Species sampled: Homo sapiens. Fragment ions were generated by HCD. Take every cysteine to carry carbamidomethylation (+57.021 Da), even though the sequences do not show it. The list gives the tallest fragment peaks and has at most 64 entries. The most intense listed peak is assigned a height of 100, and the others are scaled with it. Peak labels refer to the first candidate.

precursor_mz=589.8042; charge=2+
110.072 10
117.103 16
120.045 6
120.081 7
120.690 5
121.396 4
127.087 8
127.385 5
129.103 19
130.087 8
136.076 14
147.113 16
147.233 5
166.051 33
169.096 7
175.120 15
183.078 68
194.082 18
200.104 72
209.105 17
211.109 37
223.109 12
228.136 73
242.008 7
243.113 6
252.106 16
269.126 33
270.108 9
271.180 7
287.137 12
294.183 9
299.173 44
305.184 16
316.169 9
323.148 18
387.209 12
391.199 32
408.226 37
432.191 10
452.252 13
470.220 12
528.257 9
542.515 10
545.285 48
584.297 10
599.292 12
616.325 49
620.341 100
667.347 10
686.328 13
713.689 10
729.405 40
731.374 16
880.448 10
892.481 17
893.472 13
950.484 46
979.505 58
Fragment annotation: 110.072 -> imm H | 120.081 -> imm F | 129.103 -> y1-H2O | 130.087 -> y1-NH3 | 136.076 -> imm Y | 147.113 -> y1 | 183.078 -> b2-NH3 | 200.104 -> b2 | 209.105 -> int. AH | 269.126 -> b3-H2O | 270.108 -> b3-NH3 | 287.137 -> b3 | 294.183 -> y2 | 323.148 -> int. AHN | 391.199 -> y3-NH3 | 408.226 -> y3 | 432.191 -> b4-H2O | 470.220 -> int. AHNF | 528.257 -> y4-NH3 | 545.285 -> y4 | 599.292 -> y5-NH3 | 616.325 -> y5 | 729.405 -> y6 | 979.505 -> y8
Potential peptides:
1) AQSYIAHNFK	high
Elemental formula: C54H79N15O15
Precursor error: +5.0 ppm
Explained intensity: 50%